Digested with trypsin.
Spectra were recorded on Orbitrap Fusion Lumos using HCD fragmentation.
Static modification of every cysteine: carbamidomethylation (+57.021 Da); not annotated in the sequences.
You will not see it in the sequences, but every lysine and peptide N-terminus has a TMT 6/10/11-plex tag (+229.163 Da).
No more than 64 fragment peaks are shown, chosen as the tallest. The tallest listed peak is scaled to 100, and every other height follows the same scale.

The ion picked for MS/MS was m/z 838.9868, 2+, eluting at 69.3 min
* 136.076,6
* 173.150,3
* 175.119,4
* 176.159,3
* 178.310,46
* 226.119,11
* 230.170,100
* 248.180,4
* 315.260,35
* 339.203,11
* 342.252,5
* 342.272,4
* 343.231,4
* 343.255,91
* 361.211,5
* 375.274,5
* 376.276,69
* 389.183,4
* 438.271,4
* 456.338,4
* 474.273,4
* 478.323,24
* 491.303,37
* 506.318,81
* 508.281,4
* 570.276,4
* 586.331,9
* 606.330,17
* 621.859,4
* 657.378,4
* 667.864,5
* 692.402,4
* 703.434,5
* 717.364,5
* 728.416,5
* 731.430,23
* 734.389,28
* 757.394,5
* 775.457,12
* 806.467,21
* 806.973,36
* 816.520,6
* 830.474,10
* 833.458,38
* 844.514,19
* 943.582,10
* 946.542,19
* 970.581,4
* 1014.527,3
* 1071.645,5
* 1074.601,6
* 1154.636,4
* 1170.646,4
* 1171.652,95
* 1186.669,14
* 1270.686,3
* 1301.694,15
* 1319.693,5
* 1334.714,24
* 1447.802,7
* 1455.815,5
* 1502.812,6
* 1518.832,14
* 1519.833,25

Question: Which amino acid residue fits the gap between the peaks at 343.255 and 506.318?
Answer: Peak-to-peak difference 163.063; matches tyrosine (Y), residue mass 163.063.

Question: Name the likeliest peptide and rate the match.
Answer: LYPQIVQDDK 99%

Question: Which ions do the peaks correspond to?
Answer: 136.076 is immonium Y; 226.119 is int. PQ; 230.170 is whole tag; 315.260 is a1; 339.203 is int. PQI; 343.255 is b1; 376.276 is y1; 389.183 is int. YPQ; 438.271 is int. PQIV; 474.273 is y2-NH3; 478.323 is a2; 491.303 is y2; 506.318 is b2; 586.331 is y8++; 606.330 is y3; 667.864 is y9++; 703.434 is a4; 717.364 is y4-NH3; 731.430 is b4; 734.389 is y4; 816.520 is a5; 830.474 is p-NH3++; 833.458 is y5; 844.514 is b5; 943.582 is b6; 946.542 is y6; 1071.645 is b7; 1074.601 is y7; 1154.636 is y8-NH3; 1171.652 is y8; 1186.669 is b8; 1301.694 is b9; 1334.714 is y9

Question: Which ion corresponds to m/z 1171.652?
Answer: m/z 1171.652 corresponds to y8, i.e. the last 8 residues (PQIVQDDK), charge 1+.

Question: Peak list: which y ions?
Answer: y1, y2, y3, y4, y5, y6, y7, y8 and y9.